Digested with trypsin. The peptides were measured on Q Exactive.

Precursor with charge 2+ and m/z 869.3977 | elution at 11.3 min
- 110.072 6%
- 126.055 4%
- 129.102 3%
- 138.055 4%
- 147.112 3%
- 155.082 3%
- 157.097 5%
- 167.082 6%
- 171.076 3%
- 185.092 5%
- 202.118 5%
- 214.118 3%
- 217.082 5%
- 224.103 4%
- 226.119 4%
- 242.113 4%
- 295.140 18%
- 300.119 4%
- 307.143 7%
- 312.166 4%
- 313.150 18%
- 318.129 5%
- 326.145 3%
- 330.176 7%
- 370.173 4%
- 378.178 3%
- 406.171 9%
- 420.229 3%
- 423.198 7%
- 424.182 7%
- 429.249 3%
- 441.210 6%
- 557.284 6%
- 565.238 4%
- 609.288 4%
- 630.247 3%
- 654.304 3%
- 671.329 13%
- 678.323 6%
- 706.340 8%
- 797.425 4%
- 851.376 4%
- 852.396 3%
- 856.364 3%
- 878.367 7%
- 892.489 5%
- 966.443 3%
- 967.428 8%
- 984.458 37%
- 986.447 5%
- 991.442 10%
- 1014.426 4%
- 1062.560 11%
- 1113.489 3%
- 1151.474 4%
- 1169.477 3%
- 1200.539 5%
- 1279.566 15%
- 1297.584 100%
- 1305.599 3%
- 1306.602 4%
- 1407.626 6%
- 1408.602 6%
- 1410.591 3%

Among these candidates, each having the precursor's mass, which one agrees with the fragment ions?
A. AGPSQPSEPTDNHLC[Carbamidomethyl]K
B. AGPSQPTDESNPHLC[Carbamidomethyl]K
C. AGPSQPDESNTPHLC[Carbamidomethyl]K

AGPSQPSEPTDNHLC[Carbamidomethyl]K, candidate A. Per candidate, the matched b and y ions number 13 for A, 10 for B and 9 for C.

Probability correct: 0.99
Interpreted peaks:
1297.584 → y11
984.458 → y8
295.140 → b4-H2O
313.150 → b4
1279.566 → y11-H2O
671.329 → y5
967.428 → y8-NH3
424.182 → b5-NH3
307.143 → y2
423.198 → b5-H2O
678.323 → int PTDNHL
167.082 → int PS-H2O
1407.626 → y12-H2O
110.072 → imm H
441.210 → b5
1408.602 → y12-NH3
557.284 → y4
185.092 → int PS
157.097 → int PS-CO
217.082 → int SE
1200.539 → y10
224.103 → int GPS-H2O
226.119 → b3
851.376 → b9
565.238 → int PTDNH
242.113 → int GPS
370.173 → int GPSQ
129.102 → y1-H2O
654.304 → y5-NH3
155.082 → int GP
966.443 → y8-H2O
1113.489 → y9
420.229 → y3
147.112 → y1